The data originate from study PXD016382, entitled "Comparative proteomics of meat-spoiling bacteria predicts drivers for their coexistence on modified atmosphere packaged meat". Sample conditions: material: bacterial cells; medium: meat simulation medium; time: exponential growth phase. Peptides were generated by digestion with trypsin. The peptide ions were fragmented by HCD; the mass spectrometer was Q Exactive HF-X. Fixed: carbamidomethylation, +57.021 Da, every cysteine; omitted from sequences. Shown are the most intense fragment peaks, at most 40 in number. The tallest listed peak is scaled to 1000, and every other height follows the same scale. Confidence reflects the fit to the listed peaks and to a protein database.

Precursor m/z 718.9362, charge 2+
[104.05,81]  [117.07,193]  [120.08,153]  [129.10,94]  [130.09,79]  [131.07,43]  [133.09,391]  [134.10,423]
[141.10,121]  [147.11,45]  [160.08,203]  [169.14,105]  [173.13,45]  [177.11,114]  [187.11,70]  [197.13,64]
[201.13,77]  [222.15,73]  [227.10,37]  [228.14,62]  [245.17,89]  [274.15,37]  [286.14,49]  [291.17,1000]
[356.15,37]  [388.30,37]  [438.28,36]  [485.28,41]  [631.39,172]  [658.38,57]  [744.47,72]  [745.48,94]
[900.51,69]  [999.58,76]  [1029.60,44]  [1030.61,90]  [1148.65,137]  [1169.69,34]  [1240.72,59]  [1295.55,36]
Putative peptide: PVAGLVEIPCIIR
Match confidence: low
Precursor neutral mass: 1435.858 Da
Fragment assignments: {"169.14": "a2", "999.58": "y8", "900.51": "y7", "197.13": "b2", "1240.72": "y11", "658.38": "y5", "438.28": "b5", "1169.69": "y10"}